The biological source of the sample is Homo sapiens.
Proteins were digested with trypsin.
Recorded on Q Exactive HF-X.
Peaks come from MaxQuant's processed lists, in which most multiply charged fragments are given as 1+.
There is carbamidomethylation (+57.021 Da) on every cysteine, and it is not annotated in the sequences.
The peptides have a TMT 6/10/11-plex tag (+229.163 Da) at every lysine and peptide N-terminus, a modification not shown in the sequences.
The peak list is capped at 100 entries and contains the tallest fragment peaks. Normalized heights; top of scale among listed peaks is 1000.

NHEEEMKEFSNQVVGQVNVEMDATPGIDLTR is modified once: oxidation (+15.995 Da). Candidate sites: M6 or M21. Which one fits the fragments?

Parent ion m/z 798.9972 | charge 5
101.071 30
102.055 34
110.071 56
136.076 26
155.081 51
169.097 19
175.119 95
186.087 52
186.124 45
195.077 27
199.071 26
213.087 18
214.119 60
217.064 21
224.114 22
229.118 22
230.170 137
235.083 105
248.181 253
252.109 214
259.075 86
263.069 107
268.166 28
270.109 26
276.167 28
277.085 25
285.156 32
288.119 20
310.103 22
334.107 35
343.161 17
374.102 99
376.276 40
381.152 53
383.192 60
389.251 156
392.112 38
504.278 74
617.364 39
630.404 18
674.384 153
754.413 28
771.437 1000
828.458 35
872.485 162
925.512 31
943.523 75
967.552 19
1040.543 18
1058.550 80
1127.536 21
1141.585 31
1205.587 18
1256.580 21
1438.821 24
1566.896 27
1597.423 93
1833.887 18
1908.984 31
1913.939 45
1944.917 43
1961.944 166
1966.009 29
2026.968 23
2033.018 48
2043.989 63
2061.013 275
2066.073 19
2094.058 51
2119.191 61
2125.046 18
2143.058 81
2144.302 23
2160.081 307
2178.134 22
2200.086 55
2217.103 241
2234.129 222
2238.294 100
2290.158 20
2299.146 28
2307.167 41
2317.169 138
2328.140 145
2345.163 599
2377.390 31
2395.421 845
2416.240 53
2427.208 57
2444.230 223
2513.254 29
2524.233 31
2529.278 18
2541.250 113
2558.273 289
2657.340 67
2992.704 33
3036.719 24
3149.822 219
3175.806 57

Site = M21; peptide = NHEEEMKEFSNQVVGQVNVEM[+15.9949]DATPGIDLTR. The site that agrees with b14 at 2160.081, b16 at 2345.163 and b18 at 2558.273 is M21 and not M6.

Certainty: 0.99
Fragment annotation: 101.071 -> immonium Q, 102.055 -> immonium E, 110.071 -> immonium H, 155.081 -> int(PG), 175.119 -> y1, 186.087 -> int(GQ), 186.124 -> y3-H2O(2+), 214.119 -> int(VN), 229.118 -> int(VE), 230.170 -> tag ion, 259.075 -> int(EM[+15.9949]-H2O), 263.069 -> int(M[+15.9949]D), 268.166 -> int(PGI), 270.109 -> int(DAT-H2O), 276.167 -> y2, 277.085 -> int(EM[+15.9949]), 285.156 -> int(VGQ), 288.119 -> int(DAT), 334.107 -> int(M[+15.9949]DA), 343.161 -> int(NVE), 374.102 -> int(EM[+15.9949]D-H2O), 383.192 -> int(PGID), 389.251 -> y3, 392.112 -> int(EM[+15.9949]D), 504.278 -> y4, 617.364 -> y5, 674.384 -> y6, 754.413 -> y7-NH3, 771.437 -> y7, 872.485 -> y8, 925.512 -> y9-H2O, 943.523 -> y9, 1040.543 -> y10-H2O, 1058.550 -> y10, 1141.585 -> y11-CH4SO, 1205.587 -> y11, 1833.887 -> b11, 1913.939 -> y18-NH3, 1944.917 -> b12-NH3, 1961.944 -> b12, 2033.018 -> a13, 2043.989 -> b13-NH3, 2061.013 -> b13, 2143.058 -> b14-NH3, 2160.081 -> b14, 2200.086 -> b15-NH3, 2217.103 -> b15, 2317.169 -> a16, 2328.140 -> b16-NH3, 2345.163 -> b16, 2416.240 -> a17, 2427.208 -> b17-NH3, 2444.230 -> b17, 2541.250 -> b18-NH3, 2558.273 -> b18, 2657.340 -> b19